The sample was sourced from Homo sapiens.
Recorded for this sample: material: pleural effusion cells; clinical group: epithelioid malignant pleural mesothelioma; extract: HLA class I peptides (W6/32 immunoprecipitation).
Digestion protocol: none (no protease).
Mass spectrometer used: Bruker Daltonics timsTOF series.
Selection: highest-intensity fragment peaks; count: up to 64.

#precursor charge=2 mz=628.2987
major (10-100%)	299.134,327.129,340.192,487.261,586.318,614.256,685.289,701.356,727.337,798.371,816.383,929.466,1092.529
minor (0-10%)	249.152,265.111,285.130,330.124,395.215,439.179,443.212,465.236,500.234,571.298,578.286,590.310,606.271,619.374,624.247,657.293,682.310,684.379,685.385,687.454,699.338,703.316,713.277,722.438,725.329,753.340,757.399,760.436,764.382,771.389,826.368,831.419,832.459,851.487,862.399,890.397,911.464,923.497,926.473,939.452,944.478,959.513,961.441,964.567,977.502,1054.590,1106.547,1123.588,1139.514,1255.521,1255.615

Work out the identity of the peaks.
285.130 = int. FH, 299.134 = a2, 327.129 = b2, 330.124 = int. DDV, 340.192 = y3, 443.212 = int. IDDV, 465.236 = y8²⁺, 487.261 = y4, 701.356 = y6, 798.371 = y7-H2O, 816.383 = y7, 911.464 = y8-H2O, 929.466 = y8, 1092.529 = y9

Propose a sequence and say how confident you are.
YYIDDVFHAL [high]

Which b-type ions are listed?
b2.

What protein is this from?
GTP-binding protein Rit1 (RIT1, Q92963), residues 169 to 178.